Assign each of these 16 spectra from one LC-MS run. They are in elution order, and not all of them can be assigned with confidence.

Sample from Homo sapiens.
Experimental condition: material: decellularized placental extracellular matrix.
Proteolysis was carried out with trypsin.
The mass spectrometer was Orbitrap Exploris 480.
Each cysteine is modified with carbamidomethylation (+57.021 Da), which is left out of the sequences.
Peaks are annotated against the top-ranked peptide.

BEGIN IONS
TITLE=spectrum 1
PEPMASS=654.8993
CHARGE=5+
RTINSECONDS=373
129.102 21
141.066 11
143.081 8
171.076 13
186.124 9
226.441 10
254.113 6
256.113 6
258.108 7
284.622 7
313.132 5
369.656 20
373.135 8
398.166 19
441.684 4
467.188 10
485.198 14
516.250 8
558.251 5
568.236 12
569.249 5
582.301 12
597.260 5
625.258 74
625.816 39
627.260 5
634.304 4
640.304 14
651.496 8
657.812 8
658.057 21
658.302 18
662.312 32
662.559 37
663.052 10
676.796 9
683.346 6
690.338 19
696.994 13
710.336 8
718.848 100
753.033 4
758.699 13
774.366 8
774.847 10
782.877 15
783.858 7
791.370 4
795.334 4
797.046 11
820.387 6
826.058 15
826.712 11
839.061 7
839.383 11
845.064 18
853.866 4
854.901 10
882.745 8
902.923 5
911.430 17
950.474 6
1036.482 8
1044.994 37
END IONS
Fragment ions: 683.346 -> y7; 950.474 -> y10; 582.301 -> y12++; 625.816 -> y13++; 690.338 -> y14++; 718.848 -> y15++; 782.877 -> y16++; 854.901 -> y18++; 911.430 -> y19++; 640.304 -> y20+++; 1044.994 -> y22++; 696.994 -> y22+++; 758.699 -> y24+++; 797.046 -> y25+++; 826.058 -> y26+++; 845.064 -> y27+++; 795.334 -> b10; 676.796 -> b16++; 853.866 -> b20++; 820.387 -> y9-NH3; 710.336 -> y15-NH3++; 774.366 -> y16-NH3++; 902.923 -> y19-NH3++; 1036.482 -> y22-NH3++; 651.496 -> precursor-NH3^5; 143.081 -> internal P[Oxidation]G-CO; 171.076 -> internal P[Oxidation]G; 186.124 -> internal GK; 258.108 -> internal P[Oxidation]GS
Top hit: GMPGSPGGPGSDGKP[Oxidation]GPP[Oxidation]GSQGESGRP[Oxidation]GPP[Oxidation]GPSGPR
Est. probability: 30%
Neutral mass: 3269.460 Da

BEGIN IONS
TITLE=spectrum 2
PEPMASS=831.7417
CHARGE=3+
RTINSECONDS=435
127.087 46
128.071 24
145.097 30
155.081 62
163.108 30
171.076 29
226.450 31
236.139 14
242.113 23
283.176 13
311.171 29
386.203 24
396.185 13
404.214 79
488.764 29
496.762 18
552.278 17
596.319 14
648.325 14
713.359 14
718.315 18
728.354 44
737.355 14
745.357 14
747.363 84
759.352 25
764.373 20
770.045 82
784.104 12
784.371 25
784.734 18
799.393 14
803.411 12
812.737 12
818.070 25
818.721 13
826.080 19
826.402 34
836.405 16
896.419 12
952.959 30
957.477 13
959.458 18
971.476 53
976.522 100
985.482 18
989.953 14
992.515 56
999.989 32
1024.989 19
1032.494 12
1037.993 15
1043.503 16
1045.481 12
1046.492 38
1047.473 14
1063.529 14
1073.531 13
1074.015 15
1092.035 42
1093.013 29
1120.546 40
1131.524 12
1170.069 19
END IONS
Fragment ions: 596.319 -> y6; 976.522 -> y10; 488.764 -> y10++; 971.476 -> y20++; 999.989 -> y21++; 1043.503 -> y22++; 1092.035 -> y23++; 1120.546 -> y24++; 747.363 -> y24+++; 1170.069 -> y25++; 812.737 -> y26+++; 155.081 -> b2; 311.171 -> b4; 552.278 -> b7; 759.352 -> b17++; 836.405 -> b19++; 236.139 -> b3-H2O; 1074.015 -> b24-H2O++; 127.087 -> a2; 283.176 -> a4; 826.080 -> precursor-NH3+++; 242.113 -> internal GPS
Top hit: GPVGPSGP[Oxidation]P[Oxidation]GKDGTSGHPGP[Oxidation]IGPP[Oxidation]GPR
Est. probability: 20%
Competing matches: GPVGPSGP[Oxidation]P[Oxidation]GKDGTSGHP[Oxidation]GPIGP[Oxidation]PGPR, probability 10%
The fragments leave the site open.
Neutral mass: 2492.203 Da

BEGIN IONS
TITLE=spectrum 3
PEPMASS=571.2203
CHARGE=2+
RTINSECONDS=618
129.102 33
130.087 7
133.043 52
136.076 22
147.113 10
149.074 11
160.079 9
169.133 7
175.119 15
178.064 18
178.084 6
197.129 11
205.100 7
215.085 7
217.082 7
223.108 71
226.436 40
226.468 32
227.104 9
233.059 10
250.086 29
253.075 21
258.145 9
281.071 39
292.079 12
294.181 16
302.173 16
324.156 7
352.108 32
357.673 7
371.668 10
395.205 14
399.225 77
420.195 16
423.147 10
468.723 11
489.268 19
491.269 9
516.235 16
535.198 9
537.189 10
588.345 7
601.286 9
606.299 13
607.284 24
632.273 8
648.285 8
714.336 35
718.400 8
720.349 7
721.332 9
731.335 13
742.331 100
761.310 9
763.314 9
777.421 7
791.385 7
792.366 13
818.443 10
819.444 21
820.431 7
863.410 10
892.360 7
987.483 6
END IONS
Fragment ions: 250.086 -> y2; 292.079 -> b2; 535.198 -> b4; 648.285 -> b5; 763.314 -> b6; 892.360 -> b7; 133.043 -> C(cam) immonium
Top hit: MCKDLDECA
Est. probability: 75%
Neutral mass: 1140.426 Da

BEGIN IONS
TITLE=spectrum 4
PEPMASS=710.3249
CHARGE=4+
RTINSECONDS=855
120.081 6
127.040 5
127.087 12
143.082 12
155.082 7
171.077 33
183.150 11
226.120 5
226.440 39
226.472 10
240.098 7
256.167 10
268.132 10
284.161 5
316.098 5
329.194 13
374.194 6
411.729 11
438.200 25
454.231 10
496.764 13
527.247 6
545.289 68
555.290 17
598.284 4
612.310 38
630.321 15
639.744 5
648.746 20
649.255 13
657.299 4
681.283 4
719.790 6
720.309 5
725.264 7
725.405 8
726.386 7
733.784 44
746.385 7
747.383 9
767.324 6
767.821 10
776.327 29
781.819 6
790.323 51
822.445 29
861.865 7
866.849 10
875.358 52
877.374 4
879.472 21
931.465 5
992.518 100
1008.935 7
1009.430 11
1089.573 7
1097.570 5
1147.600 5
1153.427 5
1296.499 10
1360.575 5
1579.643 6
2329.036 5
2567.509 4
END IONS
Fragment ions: 329.194 -> y3; 555.290 -> y5; 612.310 -> y6; 725.405 -> y7; 822.445 -> y8; 411.729 -> y8++; 879.472 -> y9; 992.518 -> y10; 496.764 -> y10++; 1089.573 -> y11; 545.289 -> y11++; 630.321 -> y13++; 1296.499 -> b11; 648.746 -> b11++; 733.784 -> b13++; 1579.643 -> b14; 790.323 -> b14++; 875.358 -> b16++; 1008.935 -> b19++; 639.744 -> b11-H2O++; 725.264 -> b13-NH3++; 781.819 -> b14-NH3++; 866.849 -> b16-NH3++; 127.087 -> internal GP-CO; 143.082 -> internal P[Oxidation]G-CO; 155.082 -> internal GP; 171.077 -> internal P[Oxidation]G; 268.132 -> internal P[Oxidation]GP; 284.161 -> internal P[Oxidation]GI; 438.200 -> internal P[Oxidation]GPP[Oxidation]G; 454.231 -> internal P[Oxidation]GIP[Oxidation]G; 1009.430 -> b19++ 13C
Top hit: NCDHCLSQHGSP[Oxidation]GIP[Oxidation]GPP[Oxidation]GPIGPEGPR
Est. probability: 40%
Neutral mass: 2837.270 Da

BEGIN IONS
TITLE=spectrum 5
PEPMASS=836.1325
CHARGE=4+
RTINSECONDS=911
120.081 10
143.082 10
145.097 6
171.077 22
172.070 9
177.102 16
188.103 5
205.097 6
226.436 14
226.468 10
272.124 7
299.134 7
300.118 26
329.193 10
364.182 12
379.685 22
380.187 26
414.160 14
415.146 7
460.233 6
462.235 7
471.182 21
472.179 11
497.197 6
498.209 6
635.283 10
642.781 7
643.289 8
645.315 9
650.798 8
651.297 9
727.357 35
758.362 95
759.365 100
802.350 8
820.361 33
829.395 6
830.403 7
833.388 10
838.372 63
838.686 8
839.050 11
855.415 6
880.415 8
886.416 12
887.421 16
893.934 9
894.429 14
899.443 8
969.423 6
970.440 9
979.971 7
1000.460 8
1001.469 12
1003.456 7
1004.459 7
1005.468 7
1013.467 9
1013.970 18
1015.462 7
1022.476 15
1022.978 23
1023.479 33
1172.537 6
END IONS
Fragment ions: 329.193 -> y3; 460.233 -> y4; 645.315 -> y6; 758.362 -> y7; 379.685 -> y7++; 829.395 -> y8; 886.416 -> y9; 1000.460 -> y10; 205.097 -> b2; 462.235 -> b5; 1005.468 -> b11; 651.297 -> b15++; 838.372 -> b28+++; 1013.467 -> b23-NH3++; 177.102 -> a2; 299.134 -> internal P[Oxidation]GQ; 300.118 -> internal GEP[Oxidation]; 414.160 -> internal P[Oxidation]GEN; 471.182 -> internal P[Oxidation]GENG; 120.081 -> F immonium; 1013.970 -> b23-NH3++ 13C
Top hit: GFSGLDGAKGDAGPAGP[Oxidation]KGEP[Oxidation]GSP[Oxidation]GENGAP[Oxidation]GQMGPR
Est. probability: 15%
Competing matches: GFSGLDGAKGDAGP[Oxidation]AGPKGEP[Oxidation]GSP[Oxidation]GENGAP[Oxidation]GQMGPR, probability 10%
The fragments leave the site open.
Neutral mass: 3340.501 Da

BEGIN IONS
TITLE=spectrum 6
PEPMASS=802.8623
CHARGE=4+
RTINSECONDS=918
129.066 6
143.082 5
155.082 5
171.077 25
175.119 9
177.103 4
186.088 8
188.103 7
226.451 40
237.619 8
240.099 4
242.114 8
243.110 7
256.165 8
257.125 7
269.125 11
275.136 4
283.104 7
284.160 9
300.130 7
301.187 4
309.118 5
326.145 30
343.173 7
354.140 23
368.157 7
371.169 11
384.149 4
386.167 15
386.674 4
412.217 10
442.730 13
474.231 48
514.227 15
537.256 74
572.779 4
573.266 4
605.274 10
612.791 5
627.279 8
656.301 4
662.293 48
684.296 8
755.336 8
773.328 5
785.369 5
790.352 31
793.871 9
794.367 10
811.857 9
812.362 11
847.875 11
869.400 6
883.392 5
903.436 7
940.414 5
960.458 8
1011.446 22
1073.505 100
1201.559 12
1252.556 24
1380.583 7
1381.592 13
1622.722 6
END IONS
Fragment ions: 175.119 -> y1; 474.231 -> y4; 237.619 -> y4++; 605.274 -> y5; 662.293 -> y6; 790.352 -> y7; 903.436 -> y8; 960.458 -> y9; 1073.505 -> y10; 537.256 -> y10++; 572.779 -> y11++; 1201.559 -> y12; 793.871 -> y16++; 129.066 -> b2; 243.110 -> b3; 300.130 -> b4; 371.169 -> b5; 627.279 -> b15++; 1381.592 -> b17; 1622.722 -> b20; 811.857 -> b20++; 940.414 -> b23++; 343.173 -> y3-H2O; 773.328 -> y7-NH3; 386.674 -> y7-H2O++; 656.301 -> y13-H2O++; 283.104 -> b4-NH3; 354.140 -> b5-NH3; 143.082 -> internal P[Oxidation]G-CO; 155.082 -> internal PG; 171.077 -> internal P[Oxidation]G; 186.088 -> internal AN; 242.114 -> internal GAP[Oxidation]; 257.125 -> internal QGA; 269.125 -> internal PGN; 284.160 -> internal P[Oxidation]GL; 384.149 -> internal PGND; 386.167 -> internal P[Oxidation]GSQ; 412.217 -> internal P[Oxidation]GLQ; 514.227 -> internal P[Oxidation]GSQGA; 794.367 -> y16++ 13C; 812.362 -> b20++ 13C
Top hit: GANGAPGNDGAKGDAGAP[Oxidation]GAP[Oxidation]GSQGAP[Oxidation]GLQGMP[Oxidation]GER
Est. probability: 65%
Neutral mass: 3207.420 Da

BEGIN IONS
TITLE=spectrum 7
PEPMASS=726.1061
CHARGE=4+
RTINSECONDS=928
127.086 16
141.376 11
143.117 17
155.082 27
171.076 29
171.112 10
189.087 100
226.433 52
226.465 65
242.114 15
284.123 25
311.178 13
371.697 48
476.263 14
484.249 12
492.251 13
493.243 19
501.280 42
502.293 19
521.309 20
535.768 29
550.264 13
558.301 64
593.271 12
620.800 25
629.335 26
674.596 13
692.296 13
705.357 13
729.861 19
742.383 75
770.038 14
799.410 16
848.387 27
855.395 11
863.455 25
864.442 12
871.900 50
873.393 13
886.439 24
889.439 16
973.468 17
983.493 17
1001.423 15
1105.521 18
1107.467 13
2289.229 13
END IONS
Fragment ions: none
Top hit: unassigned
Neutral mass: 2900.395 Da

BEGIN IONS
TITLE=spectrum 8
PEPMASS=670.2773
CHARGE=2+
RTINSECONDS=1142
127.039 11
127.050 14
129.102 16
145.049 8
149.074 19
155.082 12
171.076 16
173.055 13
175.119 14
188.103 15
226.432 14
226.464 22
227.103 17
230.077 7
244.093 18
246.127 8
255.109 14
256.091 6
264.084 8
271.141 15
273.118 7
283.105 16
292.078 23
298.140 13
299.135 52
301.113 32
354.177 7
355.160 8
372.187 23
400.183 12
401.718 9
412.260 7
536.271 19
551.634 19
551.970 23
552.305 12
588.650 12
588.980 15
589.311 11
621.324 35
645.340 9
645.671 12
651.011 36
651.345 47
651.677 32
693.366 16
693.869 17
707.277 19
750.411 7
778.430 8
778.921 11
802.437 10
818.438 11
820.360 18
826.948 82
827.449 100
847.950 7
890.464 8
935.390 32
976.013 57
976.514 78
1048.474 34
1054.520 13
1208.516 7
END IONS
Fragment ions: 175.119 -> y1; 707.277 -> y5; 820.360 -> y6; 935.390 -> y7; 1048.474 -> y8; 1208.516 -> y9; 292.078 -> b2; 264.084 -> a2
Top hit: MCLDINECER
Est. probability: 90%
From protein: Fibrillin-1 (FBN1, P35555)
Neutral mass: 1338.540 Da

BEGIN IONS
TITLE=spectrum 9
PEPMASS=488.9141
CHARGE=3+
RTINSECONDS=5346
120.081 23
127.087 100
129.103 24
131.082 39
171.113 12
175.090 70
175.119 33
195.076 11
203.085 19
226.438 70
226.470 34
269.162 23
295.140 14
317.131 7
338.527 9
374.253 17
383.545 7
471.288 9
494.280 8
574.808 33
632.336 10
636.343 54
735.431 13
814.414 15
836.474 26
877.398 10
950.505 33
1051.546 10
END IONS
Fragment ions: 175.119 -> y1; 374.253 -> y3; 636.343 -> y5; 836.474 -> y7; 950.505 -> y8; 1051.546 -> y9; 574.808 -> y10++; 203.085 -> b2; 317.131 -> b3; 175.090 -> a2; 120.081 -> F immonium
Top hit: AMNPTNTVFDAKR
Est. probability: 99%
From protein: Heat shock cognate 71 kDa protein (HSPA8, P11142)
Neutral mass: 1463.720 Da

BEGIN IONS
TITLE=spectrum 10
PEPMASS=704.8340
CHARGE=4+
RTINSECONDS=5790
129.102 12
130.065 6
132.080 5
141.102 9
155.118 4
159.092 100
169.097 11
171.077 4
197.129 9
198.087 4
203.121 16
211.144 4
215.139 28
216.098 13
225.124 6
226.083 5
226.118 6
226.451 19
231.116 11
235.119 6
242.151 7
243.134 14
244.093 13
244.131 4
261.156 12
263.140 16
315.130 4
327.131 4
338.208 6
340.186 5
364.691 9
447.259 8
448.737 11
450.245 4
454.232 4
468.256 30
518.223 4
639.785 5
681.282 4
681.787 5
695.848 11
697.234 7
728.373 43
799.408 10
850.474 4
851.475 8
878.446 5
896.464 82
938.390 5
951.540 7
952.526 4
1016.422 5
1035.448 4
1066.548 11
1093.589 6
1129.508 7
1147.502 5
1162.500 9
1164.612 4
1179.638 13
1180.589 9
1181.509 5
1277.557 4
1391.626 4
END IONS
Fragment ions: 468.256 -> y4; 728.373 -> y6; 364.691 -> y6++; 799.408 -> y7; 896.464 -> y8; 448.737 -> y8++; 243.134 -> b2; 1277.557 -> b11; 129.102 -> y1-H2O; 450.245 -> y4-H2O; 226.118 -> y4-NH3++; 878.446 -> y8-H2O; 225.124 -> b2-H2O; 338.208 -> b3-H2O; 1162.500 -> b10-H2O; 215.139 -> a2; 141.102 -> internal PA-CO; 169.097 -> internal PA; 198.087 -> internal NT-H2O; 211.144 -> internal PL; 216.098 -> internal NT; 235.119 -> internal PH; 242.151 -> internal IQ; 244.093 -> internal QN[Deamidated]; 340.186 -> internal EPL; 454.232 -> internal PLEN; 159.092 -> W immonium
Top hit: EIIQN[Deamidated]GHEEEPLENTWPAPYPHSK
Est. probability: 85%
From protein: 3 beta-hydroxysteroid dehydrogenase/Delta 5-->4-isomerase type 1 (HSD3B1, P14060)
Neutral mass: 2815.307 Da

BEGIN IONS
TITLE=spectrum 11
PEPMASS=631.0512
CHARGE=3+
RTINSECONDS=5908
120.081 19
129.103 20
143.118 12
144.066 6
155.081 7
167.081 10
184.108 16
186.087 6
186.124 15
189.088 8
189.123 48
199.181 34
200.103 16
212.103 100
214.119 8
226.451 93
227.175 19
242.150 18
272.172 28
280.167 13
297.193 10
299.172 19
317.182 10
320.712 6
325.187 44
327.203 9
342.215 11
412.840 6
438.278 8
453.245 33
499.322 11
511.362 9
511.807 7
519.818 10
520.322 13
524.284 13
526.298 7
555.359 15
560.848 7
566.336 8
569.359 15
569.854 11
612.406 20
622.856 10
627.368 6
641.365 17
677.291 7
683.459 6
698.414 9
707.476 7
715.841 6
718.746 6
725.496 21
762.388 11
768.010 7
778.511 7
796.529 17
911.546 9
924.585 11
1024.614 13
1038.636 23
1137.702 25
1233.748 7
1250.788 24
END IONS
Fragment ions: 189.123 -> y2; 317.182 -> y3; 641.365 -> y6; 227.175 -> b2; 511.362 -> b5; 612.406 -> b6; 725.496 -> b7; 796.529 -> b8; 924.585 -> b9; 1038.636 -> b11; 519.818 -> b11++; 1137.702 -> b12; 569.359 -> b12++; 1250.788 -> b13; 299.172 -> y3-H2O; 707.476 -> b7-H2O; 778.511 -> b8-H2O; 560.848 -> b12-NH3++; 1233.748 -> b13-NH3; 199.181 -> a2; 214.119 -> internal GGV; 325.187 -> internal LPN; 327.203 -> internal GGVL; 453.245 -> internal PNIQ; 524.284 -> internal PNIQA
Top hit: LLGKVTIAQGGVLPNIQAV
Est. probability: 99%
Neutral mass: 1890.132 Da

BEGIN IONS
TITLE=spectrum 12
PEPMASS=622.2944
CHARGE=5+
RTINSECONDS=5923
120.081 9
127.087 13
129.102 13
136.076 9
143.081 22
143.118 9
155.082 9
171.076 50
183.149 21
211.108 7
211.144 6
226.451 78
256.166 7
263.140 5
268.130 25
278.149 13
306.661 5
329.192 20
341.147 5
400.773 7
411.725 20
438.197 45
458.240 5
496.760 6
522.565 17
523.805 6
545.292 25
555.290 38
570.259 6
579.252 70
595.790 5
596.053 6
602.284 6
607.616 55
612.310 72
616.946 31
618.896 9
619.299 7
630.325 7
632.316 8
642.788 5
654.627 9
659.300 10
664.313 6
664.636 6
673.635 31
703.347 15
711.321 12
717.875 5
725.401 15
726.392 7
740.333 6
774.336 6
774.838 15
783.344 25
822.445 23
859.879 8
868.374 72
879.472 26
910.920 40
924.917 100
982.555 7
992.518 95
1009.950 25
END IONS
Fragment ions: 329.192 -> y3; 458.240 -> y4; 555.290 -> y5; 278.149 -> y5++; 612.310 -> y6; 306.661 -> y6++; 725.401 -> y7; 822.445 -> y8; 411.725 -> y8++; 879.472 -> y9; 992.518 -> y10; 496.760 -> y10++; 545.292 -> y11++; 630.325 -> y13++; 659.300 -> b5; 642.788 -> b10++; 711.321 -> b11++; 783.344 -> b13++; 522.565 -> b13+++; 868.374 -> b15++; 579.252 -> b15+++; 924.917 -> b16++; 616.946 -> b16+++; 654.627 -> b17+++; 1009.950 -> b18++; 673.635 -> b18+++; 127.087 -> b2-NH3++; 774.336 -> b13-H2O++; 774.838 -> b13-NH3++; 618.896 -> precursor-NH3^5; 143.081 -> internal P[Oxidation]G-CO; 155.082 -> internal GP; 171.076 -> internal P[Oxidation]G; 183.149 -> internal PI-CO; 211.108 -> internal PP[Oxidation]; 211.144 -> internal PI; 268.130 -> internal P[Oxidation]GP; 341.147 -> internal GPEG; 438.197 -> internal P[Oxidation]GPP[Oxidation]G
Top hit: IRNCDHCLSQHGSP[Oxidation]GIP[Oxidation]GPP[Oxidation]GPIGPEGPR
Est. probability: 70%
Neutral mass: 3106.436 Da

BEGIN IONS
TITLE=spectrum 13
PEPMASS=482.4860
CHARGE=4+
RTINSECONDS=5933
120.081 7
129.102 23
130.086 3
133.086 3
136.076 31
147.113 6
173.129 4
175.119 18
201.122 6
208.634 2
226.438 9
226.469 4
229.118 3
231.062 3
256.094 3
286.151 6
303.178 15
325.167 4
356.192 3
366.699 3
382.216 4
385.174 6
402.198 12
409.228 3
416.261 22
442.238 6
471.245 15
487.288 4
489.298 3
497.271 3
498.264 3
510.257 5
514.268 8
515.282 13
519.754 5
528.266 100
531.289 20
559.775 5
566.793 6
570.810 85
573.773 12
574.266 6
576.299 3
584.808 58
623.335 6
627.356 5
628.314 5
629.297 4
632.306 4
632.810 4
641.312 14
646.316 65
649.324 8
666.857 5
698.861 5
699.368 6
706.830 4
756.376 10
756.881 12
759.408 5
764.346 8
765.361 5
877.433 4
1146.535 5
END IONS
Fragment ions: 147.113 -> y1; 489.298 -> y3; 649.324 -> y4; 325.167 -> y4++; 764.346 -> y5; 877.433 -> y6; 559.775 -> y9++; 641.312 -> y10++; 706.830 -> y11++; 402.198 -> b4; 515.282 -> b5; 646.316 -> b6; 129.102 -> y1-H2O; 130.086 -> y1-NH3; 632.306 -> y4-NH3; 385.174 -> b4-NH3; 497.271 -> b5-H2O; 498.264 -> b5-NH3; 628.314 -> b6-H2O; 629.297 -> b6-NH3; 1146.535 -> b11-NH3; 573.773 -> b11-NH3++; 487.288 -> a5; 136.076 -> Y immonium
Top hit: KGTDIMYT[Dehydrated]GTLDCWRK
Est. probability: 45%
Competing matches: KGTDIMYTGT[Dehydrated]LDCWRK, probability 45%
The fragments leave the site open.
From protein: ADP/ATP translocase 2 (SLC25A5, P05141)
Neutral mass: 1925.915 Da

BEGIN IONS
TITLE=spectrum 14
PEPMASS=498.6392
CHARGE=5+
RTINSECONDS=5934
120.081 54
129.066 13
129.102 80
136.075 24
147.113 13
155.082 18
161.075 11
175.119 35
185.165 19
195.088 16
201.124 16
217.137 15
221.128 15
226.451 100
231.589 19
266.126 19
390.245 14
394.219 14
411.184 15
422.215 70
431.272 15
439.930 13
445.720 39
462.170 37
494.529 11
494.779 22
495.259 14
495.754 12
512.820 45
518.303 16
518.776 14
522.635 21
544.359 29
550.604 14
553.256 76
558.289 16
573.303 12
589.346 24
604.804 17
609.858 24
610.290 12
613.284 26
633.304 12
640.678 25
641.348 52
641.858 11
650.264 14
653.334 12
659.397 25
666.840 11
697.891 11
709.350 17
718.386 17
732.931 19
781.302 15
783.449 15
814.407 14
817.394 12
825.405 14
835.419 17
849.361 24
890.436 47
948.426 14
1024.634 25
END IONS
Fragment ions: 175.119 -> y1; 390.245 -> y3; 518.303 -> y4; 589.346 -> y5; 718.386 -> y6; 890.436 -> y8; 445.720 -> y8++; 495.259 -> y9++; 825.405 -> y15++; 550.604 -> y15+++; 613.284 -> y17+++; 266.126 -> b2; 422.215 -> b4; 553.256 -> b5; 709.350 -> b7; 394.219 -> a4; 136.075 -> Y immonium
Top hit: HQGVMVGMGQKDS[Dehydrated]YVGDEAQSKR
Est. probability: 55%
Competing matches: HQGVMVGMGQKD[Dehydrated]SYVGDEAQSKR, probability 30%
The fragments leave the site open.
Neutral mass: 2488.160 Da

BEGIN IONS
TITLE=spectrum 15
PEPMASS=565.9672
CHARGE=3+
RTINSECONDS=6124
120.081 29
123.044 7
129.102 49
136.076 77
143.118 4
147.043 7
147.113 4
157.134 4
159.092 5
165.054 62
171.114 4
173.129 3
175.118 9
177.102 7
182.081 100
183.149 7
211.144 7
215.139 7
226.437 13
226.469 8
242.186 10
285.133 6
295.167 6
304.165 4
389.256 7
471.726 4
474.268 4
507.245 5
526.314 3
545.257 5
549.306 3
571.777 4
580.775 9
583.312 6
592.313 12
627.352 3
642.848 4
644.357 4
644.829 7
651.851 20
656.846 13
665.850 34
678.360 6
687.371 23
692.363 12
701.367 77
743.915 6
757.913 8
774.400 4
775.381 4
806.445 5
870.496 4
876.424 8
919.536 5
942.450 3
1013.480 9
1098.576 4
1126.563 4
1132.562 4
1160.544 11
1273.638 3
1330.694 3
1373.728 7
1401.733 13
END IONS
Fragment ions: 182.081 -> y1; 295.167 -> y2; 242.186 -> b2; 389.256 -> b3; 526.314 -> b4; 870.496 -> b7; 592.313 -> b10++; 1330.694 -> b11; 665.850 -> b11++; 1401.733 -> b12; 701.367 -> b12++; 757.913 -> b13++; 583.312 -> b10-H2O++; 656.846 -> b11-H2O++; 692.363 -> b12-H2O++; 1373.728 -> a12; 285.133 -> internal FH; 120.081 -> F immonium; 136.076 -> Y immonium
Top hit: LKFHTSRPESFAIY
Est. probability: 98%
Neutral mass: 1694.880 Da

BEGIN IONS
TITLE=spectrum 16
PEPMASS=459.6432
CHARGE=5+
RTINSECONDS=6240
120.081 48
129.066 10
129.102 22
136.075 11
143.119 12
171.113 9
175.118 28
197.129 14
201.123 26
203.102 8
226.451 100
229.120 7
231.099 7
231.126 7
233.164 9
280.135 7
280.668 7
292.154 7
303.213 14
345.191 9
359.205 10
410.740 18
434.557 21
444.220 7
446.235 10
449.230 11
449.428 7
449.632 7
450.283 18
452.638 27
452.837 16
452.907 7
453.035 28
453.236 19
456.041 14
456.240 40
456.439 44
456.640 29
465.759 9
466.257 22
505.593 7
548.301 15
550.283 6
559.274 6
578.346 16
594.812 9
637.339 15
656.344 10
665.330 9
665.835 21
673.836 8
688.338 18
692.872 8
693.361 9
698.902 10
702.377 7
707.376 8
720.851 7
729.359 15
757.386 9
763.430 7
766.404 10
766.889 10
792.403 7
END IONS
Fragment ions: 175.118 -> y1; 303.213 -> y2; 450.283 -> y3; 578.346 -> y4; 707.376 -> y5; 410.740 -> y6++; 637.339 -> y10++; 766.404 -> y12++; 763.430 -> b7; 673.836 -> b12++; 345.191 -> y5-H2O++; 465.759 -> y7-H2O++; 466.257 -> y7-NH3++; 692.872 -> y11-H2O++; 693.361 -> y11-NH3++; 757.386 -> y12-H2O++; 120.081 -> b2-H2O++; 665.330 -> b12-NH3++; 729.359 -> b13-NH3++; 456.041 -> precursor-H2O^5; 456.240 -> precursor-NH3^5; 456.439 -> precursor-NH3^5 13C; 456.640 -> precursor-NH3^5 13C2
Top hit: QKHAQAVEELT[Dehydrated]EQLEQFKR
Est. probability: 60%
Competing matches: QKHAQAVEELTE[Dehydrated]QLEQFKR, probability 15%
The fragments leave the site open.
Neutral mass: 2293.180 Da